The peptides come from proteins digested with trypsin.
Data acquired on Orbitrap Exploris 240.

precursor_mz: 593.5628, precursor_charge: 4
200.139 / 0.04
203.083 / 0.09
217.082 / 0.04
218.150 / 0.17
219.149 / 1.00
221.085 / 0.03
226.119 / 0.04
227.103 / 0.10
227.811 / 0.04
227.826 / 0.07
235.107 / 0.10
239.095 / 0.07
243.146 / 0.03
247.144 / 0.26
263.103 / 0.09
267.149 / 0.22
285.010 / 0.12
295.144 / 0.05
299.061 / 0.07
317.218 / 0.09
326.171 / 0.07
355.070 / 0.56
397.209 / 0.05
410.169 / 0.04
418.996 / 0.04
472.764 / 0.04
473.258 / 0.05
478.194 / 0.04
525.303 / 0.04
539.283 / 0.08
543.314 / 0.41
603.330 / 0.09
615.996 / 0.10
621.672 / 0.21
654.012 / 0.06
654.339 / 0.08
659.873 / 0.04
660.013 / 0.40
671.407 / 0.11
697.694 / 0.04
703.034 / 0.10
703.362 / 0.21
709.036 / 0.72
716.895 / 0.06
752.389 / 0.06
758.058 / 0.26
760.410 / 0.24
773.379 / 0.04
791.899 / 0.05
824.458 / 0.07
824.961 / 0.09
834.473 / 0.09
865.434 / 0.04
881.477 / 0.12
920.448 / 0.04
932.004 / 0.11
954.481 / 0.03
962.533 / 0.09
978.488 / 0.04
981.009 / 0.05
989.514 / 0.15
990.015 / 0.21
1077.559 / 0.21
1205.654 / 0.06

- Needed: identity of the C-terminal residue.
  Lysine [K].

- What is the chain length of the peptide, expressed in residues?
  It contains 20 residues.

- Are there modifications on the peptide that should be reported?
  No.

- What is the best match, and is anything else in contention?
  VFFDTNKSNIKDQYKPEVAK
Match probability: 0.99
Competing matches: -

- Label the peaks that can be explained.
  200.139 [y2-H2O], 217.082 [int(DT)], 218.150 [y2], 219.149 [a2], 227.103 [int(PE)], 235.107 [int(FD-CO)], 243.146 [int(NK)], 247.144 [b2], 263.103 [int(FD)], 267.149 [int(FF-CO)], 295.144 [int(FF)], 317.218 [y3], 326.171 [int(PEV)], 397.209 [int(PEVA)], 410.169 [int(FFD)], 472.764 [y8-H2O++], 473.258 [y8-NH3++], 478.194 [int(FDTN)], 525.303 [y5-H2O], 539.283 [y9++], 543.314 [y5], 603.330 [y10++], 621.672 [y16+++], 659.873 [y11++], 660.013 [y17+++], 671.407 [y6], 709.036 [y18+++], 716.895 [y12++], 758.058 [y19+++], 760.410 [y13++], 824.458 [y14++], 824.961 [y14++ iso1], 834.473 [y7], 881.477 [y15++], 932.004 [y16++], 954.481 [b16-H2O++], 962.533 [y8], 981.009 [y17-NH3++], 989.514 [y17++], 990.015 [y17++ iso1], 1077.559 [y9], 1205.654 [y10]

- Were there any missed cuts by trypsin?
  2, C-terminal to K7 and K11.

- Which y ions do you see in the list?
  y2, y3, y5, y6, y7, y8, y9, y10, y11, y12, y13, y14, y15, y16, y17, y18 and y19.

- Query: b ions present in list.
  b2.

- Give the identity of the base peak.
  What appears at m/z 219.149 is a2, namely the first 2 residues (VF), charge 1+, minus CO.